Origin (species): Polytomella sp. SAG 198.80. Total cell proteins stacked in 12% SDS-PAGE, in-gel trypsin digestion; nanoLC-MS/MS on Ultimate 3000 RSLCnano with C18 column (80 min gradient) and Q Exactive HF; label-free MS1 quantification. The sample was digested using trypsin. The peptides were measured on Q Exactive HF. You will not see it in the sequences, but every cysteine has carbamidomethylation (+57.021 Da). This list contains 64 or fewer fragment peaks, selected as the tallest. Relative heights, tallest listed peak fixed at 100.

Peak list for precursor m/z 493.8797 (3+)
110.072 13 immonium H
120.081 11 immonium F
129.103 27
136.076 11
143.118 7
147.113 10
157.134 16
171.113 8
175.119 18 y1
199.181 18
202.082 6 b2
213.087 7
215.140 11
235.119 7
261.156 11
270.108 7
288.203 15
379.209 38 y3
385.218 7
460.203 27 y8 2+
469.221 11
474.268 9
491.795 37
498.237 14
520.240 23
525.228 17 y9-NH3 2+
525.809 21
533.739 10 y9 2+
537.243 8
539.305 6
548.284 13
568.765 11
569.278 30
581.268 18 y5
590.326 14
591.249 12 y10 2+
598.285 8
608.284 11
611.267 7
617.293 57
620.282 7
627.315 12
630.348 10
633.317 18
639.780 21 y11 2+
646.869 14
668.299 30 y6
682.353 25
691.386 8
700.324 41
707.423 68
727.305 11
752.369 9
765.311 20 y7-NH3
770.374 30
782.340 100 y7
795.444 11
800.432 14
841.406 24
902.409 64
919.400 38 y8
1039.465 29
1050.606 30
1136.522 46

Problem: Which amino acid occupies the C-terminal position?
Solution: R, arginine.

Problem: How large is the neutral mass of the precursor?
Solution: A neutral mass of 1478.617 Da follows from (m/z − 1.00728) × 3.

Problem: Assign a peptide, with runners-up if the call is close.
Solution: SNPDFHNSSDFGR 99%